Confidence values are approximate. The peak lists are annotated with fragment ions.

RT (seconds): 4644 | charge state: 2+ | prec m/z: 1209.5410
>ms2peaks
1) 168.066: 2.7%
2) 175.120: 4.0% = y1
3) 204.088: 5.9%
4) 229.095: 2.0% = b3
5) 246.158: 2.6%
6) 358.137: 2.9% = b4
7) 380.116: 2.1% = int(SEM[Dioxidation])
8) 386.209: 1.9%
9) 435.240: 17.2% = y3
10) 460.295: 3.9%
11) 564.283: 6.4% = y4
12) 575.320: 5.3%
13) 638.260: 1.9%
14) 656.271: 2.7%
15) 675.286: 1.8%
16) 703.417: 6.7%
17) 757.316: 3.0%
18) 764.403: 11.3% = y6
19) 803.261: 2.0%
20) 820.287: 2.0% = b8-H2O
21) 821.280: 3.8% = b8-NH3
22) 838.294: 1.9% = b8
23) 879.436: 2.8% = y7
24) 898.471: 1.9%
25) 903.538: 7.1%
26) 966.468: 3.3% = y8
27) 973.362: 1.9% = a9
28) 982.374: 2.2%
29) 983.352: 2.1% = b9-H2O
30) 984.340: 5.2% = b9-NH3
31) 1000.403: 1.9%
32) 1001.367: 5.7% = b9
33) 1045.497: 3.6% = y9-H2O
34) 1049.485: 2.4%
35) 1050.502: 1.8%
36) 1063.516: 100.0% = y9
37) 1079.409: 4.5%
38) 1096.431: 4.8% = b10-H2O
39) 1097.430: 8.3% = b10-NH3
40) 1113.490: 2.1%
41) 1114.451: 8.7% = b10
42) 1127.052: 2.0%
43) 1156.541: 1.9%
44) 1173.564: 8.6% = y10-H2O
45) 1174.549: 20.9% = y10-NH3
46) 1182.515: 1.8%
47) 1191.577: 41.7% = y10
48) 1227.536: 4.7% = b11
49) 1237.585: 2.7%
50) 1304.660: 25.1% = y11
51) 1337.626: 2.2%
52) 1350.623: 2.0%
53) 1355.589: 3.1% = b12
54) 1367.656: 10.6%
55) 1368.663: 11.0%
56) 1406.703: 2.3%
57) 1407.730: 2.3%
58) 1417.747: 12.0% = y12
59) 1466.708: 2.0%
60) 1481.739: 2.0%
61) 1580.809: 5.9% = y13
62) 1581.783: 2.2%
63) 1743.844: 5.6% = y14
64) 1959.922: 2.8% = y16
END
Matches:
1. NGGETSEM[Dioxidation]YLIQPSDSIEPYR (0.90)
Modified residues: dioxidation on M8
Error: -0.8 ppm
Share of listed intensity explained: 75%
Measured neutral mass: 2417.067 Da
Stretches of unproven order: N1-G3, S6-E7, S16-I17, P19-Y20

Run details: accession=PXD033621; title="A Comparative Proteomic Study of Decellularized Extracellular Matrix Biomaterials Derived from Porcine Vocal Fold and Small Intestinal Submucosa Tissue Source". Species of origin: Sus scrofa. Recorded for this sample: material: small intestinal submucosa; treatment: decellularized (commercial). The peptides come from proteins digested with trypsin. The mass spectrometer used for acquisition was Orbitrap Fusion.